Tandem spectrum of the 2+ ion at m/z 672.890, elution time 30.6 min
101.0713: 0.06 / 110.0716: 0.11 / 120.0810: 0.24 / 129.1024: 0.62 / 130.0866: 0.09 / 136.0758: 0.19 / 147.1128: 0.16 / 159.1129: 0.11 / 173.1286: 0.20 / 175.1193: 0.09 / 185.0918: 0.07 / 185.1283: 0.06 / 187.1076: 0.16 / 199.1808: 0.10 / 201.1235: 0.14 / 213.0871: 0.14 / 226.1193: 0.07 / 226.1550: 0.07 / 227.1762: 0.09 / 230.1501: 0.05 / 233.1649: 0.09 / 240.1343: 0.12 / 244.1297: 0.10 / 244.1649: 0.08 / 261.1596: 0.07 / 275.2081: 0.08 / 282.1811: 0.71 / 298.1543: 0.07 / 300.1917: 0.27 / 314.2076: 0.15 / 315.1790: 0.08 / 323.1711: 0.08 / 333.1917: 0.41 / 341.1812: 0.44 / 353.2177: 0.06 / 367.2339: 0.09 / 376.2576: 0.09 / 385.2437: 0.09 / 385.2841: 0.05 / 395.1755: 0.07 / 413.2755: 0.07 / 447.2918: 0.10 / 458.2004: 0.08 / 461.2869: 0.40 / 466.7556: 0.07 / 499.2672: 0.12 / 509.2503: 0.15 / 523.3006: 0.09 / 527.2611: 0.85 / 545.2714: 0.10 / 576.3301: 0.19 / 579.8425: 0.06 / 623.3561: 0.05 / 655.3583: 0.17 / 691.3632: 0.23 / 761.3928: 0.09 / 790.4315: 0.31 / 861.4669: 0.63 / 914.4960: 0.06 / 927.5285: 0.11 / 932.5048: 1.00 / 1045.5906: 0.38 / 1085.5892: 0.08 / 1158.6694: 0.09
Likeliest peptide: VSLLAAVDEATKK (0.99)
Chemical formula: C59H105N15O20; Theoretical neutral mass: 1343.7660 Da; Share of listed intensity explained: 57%; Cleavages seen: 12 of 12; Source protein: Apolipoprotein A-I (APOA1, A0A452S0P0); Position in protein: 250-262; Order taken from the database: none
Peaks accounted for:
  129.1024 y1-H2O
  130.0866 y1-NH3
  147.1128 y1
  159.1129 a2
  173.1286 internal SL-CO
  185.1283 internal LA
  187.1076 b2
  199.1808 internal LL-CO
  201.1235 internal SL
  227.1762 internal LL
  230.1501 internal TK
  275.2081 y2
  282.1811 b3-H2O
  300.1917 b3
  314.2076 internal SLL
  376.2576 y3
  385.2437 internal SLLA
  385.2841 a4
  413.2755 b4
  447.2918 y4
  466.7556 y9++
  523.3006 y10++
  576.3301 y5
  579.8425 y11++
  623.3561 y12++
  691.3632 y6
  790.4315 y7
  861.4669 y8
  914.4960 y9-H2O
  932.5048 y9
  1045.5906 y10
  1158.6694 y11

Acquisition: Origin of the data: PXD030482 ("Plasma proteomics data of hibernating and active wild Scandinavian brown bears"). The sample was obtained from Ursus arctos arctos. Conditions of this sample: material: blood plasma (EDTA); extract: 50K MWCO filter permeate. Peptides were generated by digestion with trypsin. Acquisition: HCD on Q Exactive HF.